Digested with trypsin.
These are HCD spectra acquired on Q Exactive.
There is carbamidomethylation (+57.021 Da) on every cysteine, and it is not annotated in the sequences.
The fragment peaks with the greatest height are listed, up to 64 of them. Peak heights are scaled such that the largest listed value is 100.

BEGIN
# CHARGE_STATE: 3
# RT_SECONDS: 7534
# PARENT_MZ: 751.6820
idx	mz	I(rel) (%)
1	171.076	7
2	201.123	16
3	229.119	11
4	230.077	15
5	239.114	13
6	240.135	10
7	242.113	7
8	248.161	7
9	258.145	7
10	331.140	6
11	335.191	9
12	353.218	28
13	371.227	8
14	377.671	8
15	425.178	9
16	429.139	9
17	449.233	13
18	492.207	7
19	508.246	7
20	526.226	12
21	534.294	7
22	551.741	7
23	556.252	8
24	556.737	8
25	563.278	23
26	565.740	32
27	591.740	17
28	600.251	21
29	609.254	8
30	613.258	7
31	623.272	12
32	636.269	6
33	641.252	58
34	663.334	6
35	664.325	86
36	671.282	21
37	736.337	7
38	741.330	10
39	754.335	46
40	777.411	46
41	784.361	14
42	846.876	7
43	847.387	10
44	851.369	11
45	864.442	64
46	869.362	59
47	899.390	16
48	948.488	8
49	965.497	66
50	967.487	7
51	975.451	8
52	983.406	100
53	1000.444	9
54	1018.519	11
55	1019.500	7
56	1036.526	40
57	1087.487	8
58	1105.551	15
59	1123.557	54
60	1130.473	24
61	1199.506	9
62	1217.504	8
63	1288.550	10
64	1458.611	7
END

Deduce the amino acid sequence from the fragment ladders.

With m/z 751.6820 and charge 3+, the precursor has a neutral mass of 2252.024 Da.

Start at 19.018 (water plus a proton) and follow the y series from the C-terminus:
y2 248.161: +229.143 = a gap consistent with K + T
y3 335.191: +87.030 = S
y4 449.233: +114.042 = N
y5 563.278: +114.045 = N
y6 664.325: +101.047 = T
y7 777.411: +113.086 = L/I
y8 864.442: +87.031 = S
y9 965.497: +101.055 = T
y10 1036.526: +71.029 = A
y11 1123.557: +87.031 = S
Delta mass, final y ion to intact peptide (MH+): 1129.47 = an unresolved gap

b series, reading in from the N-terminus, initial value a proton (1.007):
b2 239.114: +238.107 = a gap consistent with H + T
b(n) 425.178: +186.064 = a gap consistent with W, or A + D, or E + G
b(n) 526.226: +101.048 = T
b(n) 641.252: +115.026 = D
b(n) 754.335: +113.083 = L/I
b(n) 869.362: +115.027 = D
b(n) 983.406: +114.044 = N
b(n) 1130.473: +147.067 = F
b(n) 1217.504: +87.031 = S
b(n) 1288.550: +71.046 = A

These singly charged ions give only part of the sequence: <gap 238.107><gap 186.064>TDLDNFSATSLTNNS<gap 229.143>. Mass does not tell L from I, so L stands for either.

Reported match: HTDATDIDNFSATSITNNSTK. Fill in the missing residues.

HT weighs 238.107, for the gap of 238.107.
DA weighs 186.064, for the gap of 186.064.
TK weighs 229.143, for the gap of 229.143.
Its calculated mass is 2252.019 Da, and the precursor gives 2252.024.

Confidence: 99%
Annotation: y2 248.161, y3 335.191, y4 449.233, y5 563.278, y6 664.325, y7 777.411, y8 864.442, y9 965.497, y10 1036.526, y11 1123.557, b2 239.114, b4 425.178, b5 526.226, b6 641.252, b7 754.335, b7^2+ 377.671, b8 869.362, b9 983.406, b9^2+ 492.207, b10 1130.473, b10^2+ 565.740, b11 1217.504, b11^2+ 609.254, b12 1288.550, y10-H2O 1018.519, y10-NH3 1019.500, y11-H2O 1105.551, b10-H2O^2+ 556.737, b11-H2O 1199.506, b11-H2O^2+ 600.251, b14-H2O 1458.611, a6 613.258, internal-SI 201.123, internal-DI 229.119, internal-DN 230.077